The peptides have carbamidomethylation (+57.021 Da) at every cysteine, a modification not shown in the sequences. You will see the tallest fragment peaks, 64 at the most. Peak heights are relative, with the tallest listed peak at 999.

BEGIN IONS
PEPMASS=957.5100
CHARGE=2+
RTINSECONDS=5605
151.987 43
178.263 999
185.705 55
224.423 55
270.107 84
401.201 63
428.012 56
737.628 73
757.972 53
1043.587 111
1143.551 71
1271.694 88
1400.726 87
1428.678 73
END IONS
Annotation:
- 1400.726: y13
- 401.201: b4
Match: EVATLLSPPLHTGHTGQR
Certainty: 60%
Competing matches: another sequence or form, 40%

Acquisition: The sample: organism: Papio (baboon). Protease used: trypsin. Fragmentation was carried out by HCD, with Orbitrap Fusion Lumos as the instrument.